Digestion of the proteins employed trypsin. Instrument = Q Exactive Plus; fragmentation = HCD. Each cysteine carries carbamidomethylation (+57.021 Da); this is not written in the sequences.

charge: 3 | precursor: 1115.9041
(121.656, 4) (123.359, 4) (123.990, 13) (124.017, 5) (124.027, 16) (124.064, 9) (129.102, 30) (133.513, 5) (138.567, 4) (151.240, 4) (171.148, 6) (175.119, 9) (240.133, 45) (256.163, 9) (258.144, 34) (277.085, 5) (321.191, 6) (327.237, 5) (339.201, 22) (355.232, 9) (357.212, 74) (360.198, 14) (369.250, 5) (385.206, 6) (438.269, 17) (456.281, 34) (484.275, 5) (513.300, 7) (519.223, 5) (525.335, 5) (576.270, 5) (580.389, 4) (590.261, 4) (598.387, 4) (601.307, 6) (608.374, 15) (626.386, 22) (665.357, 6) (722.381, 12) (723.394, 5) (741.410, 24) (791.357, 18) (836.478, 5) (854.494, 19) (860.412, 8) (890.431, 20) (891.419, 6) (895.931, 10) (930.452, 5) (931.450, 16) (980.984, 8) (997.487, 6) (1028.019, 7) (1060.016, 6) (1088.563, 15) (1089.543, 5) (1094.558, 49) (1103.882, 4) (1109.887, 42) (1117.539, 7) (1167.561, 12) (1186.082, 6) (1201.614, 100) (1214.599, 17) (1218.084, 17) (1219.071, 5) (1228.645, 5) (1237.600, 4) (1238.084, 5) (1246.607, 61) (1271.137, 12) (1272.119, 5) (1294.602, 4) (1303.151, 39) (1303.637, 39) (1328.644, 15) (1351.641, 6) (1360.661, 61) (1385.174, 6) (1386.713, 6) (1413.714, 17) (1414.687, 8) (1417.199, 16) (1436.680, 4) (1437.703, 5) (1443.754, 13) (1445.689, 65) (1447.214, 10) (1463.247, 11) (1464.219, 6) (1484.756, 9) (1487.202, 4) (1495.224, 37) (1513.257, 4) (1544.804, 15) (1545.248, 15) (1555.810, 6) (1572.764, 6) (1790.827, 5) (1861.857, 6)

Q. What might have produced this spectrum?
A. EKVVGIDLGTTNSAVAAM(+15.99)EGGKPTIVTNSEGQR
Confidence in the match: 99%

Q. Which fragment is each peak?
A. 175.119 [y1+], 240.133 [b2-H2O+], 256.163 [int VVG], 258.144 [b2+], 277.085 [int M(+15.99)E], 327.237 [int KVV], 339.201 [b3-H2O+], 357.212 [b3+], 360.198 [y3+], 369.250 [int VVGI], 385.206 [int VGID], 438.269 [b4-H2O+], 456.281 [b4+], 513.300 [b5+], 576.270 [y5+], 598.387 [a6+], 601.307 [y11++], 608.374 [b6-H2O+], 626.386 [b6+], 665.357 [y12++], 722.381 [y14++], 723.394 [b7-H2O+], 741.410 [b7+], 791.357 [y7+], 836.478 [b8-H2O+], 854.494 [b8+], 860.412 [y16++], 890.431 [y8+], 895.931 [y17++], 931.450 [y18++], 980.984 [y19++], 1028.019 [y21-CH4SO++], 1060.016 [y21++], 1094.558 [prec-CH4SO+++], 1109.887 [prec-H2O+++], 1167.561 [y23++], 1186.082 [y24-CH4SO++], 1201.614 [y11+], 1214.599 [y25-CH4SO++], 1218.084 [y24++], 1228.645 [b25++], 1237.600 [y25-H2O++], 1238.084 [y25-NH3++], 1246.607 [y25++], 1271.137 [y26-CH4SO++], 1303.151 [y26++], 1351.641 [y27-H2O++], 1360.661 [y27++], 1386.713 [y13+], 1413.714 [y29-CH4SO++], 1417.199 [y28++], 1443.754 [y14+], 1445.689 [y29++], 1463.247 [y30-CH4SO++], 1484.756 [b30-H2O++], 1495.224 [y30++], 1513.257 [b31-H2O++], 1544.804 [y31++], 1555.810 [b16+]

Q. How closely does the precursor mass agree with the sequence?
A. Taking 1115.9033 as the calculated m/z, the error equals +0.7 ppm.